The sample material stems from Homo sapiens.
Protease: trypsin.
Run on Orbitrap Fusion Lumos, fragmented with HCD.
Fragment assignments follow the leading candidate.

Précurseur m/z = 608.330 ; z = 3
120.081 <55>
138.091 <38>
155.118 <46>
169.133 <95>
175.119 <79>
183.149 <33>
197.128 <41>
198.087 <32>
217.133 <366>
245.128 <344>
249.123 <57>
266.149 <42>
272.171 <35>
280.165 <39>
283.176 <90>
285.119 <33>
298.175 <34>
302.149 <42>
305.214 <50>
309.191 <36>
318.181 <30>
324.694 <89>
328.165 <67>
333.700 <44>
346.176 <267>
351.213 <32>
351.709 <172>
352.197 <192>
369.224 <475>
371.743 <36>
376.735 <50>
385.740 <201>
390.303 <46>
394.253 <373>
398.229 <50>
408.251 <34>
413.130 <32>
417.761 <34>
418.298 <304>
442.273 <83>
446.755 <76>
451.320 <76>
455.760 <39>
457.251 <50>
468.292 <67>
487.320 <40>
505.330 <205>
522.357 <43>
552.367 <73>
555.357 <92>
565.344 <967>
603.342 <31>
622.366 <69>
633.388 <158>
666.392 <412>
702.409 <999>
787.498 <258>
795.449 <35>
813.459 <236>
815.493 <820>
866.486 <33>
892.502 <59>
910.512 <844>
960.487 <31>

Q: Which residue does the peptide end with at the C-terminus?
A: The residue is arginine (R).

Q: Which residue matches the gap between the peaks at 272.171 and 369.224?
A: The difference is 97.053, which corresponds to proline (P), residue mass 97.053.

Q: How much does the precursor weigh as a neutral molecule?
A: Multiplying (m/z − 1.00728) by 3 gives a neutral mass of 1821.968 Da.

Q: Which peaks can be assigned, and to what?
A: 175.119 y1 +R, 272.171 y2 +P, 369.224 y3 +P, 468.292 y4 +V, 565.344 y5 +P, 283.176 y5++, 666.392 y6 +T, 333.700 y6++, 813.459 y7 +F, 910.512 y8 +P, 455.760 y8++, 418.298 b1 +(tmtpro)-L, 505.330 b2 +S, 633.388 b3 +Q, 351.213 y3-H2O, 352.197 y3-NH3, 324.694 y6-H2O++, 795.449 y7-H2O, 398.229 y7-H2O++, 892.502 y8-H2O, 446.755 y8-H2O++, 487.320 b2-H2O, 702.409 b4-H3PO4, 815.493 b5-H3PO4, 390.303 a1, 169.133 PV-CO internal, 197.128 PV internal, 217.133 PF-CO internal, 245.128 PF internal, 249.123 FT internal, 280.165 TPV-H2O internal, 298.175 TPV internal, 328.165 PFT-H2O internal, 346.176 PFT internal, 120.081 imm. F, 305.214 cleaved tag

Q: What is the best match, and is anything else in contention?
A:
- (tmtpro)-LSQS(ph)IPFTPVPPR, probability 0.99

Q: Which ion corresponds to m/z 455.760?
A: It is y8++ at m/z 455.760: the last 8 residues (PFTPVPPR), charge 2+.

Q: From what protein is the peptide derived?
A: Transient receptor potential cation channel subfamily M member 7 (TRPM7, Q96QT4), residues 1566 to 1578.

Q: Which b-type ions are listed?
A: b1, b2 and b3.

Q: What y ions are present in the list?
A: y1, y2, y3, y4, y5, y6, y7 and y8.